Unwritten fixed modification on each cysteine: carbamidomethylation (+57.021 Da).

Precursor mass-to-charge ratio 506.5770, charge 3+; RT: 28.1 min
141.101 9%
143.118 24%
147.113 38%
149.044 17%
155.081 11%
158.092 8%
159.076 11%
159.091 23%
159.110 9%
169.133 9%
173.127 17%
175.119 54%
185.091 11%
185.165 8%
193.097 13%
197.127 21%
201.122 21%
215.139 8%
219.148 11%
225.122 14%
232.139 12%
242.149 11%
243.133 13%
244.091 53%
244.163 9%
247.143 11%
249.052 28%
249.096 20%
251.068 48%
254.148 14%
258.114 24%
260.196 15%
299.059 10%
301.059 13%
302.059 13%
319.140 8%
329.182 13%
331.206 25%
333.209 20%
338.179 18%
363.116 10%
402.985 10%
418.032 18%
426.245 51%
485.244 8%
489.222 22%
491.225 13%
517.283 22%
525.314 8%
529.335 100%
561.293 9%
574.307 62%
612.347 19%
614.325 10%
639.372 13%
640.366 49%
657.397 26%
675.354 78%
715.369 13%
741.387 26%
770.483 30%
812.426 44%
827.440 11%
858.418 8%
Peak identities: 175.119 y1+; 232.139 y2+; 331.206 y3+; 517.283 y4+; 574.307 y5+; 675.354 y6+; 338.179 y6++; 158.092 y1-NH3+; 329.182 y6-H2O++; 249.096 b2-NH3+; 491.225 b4-NH3+; 319.140 b5-H2O++; 485.244 prec-CH4SO+++; 159.091 immonium W
Candidates, best first:
  QHIEM[Oxidation]STTGWVGR (99%)
Elemental formula: C64H100N20O21S
Stretches of unproven order: Q1-T7
Further peaks fit a co-eluting peptide: ASLESVPPGR (2+), giving 159.076 b2+; 426.245 y4+; 525.314 y5+; 612.347 y6+; 741.387 y7+

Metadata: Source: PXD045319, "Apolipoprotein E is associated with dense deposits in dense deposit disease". The sample was sourced from Homo sapiens. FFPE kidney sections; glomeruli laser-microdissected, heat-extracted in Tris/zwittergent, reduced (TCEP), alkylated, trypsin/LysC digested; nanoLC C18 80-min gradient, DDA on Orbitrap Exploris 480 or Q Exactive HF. Experimental condition: material: laser-microdissected glomeruli (FFPE kidney biopsy); clinical group: C3 glomerulonephritis. Digestion of the proteins employed trypsin.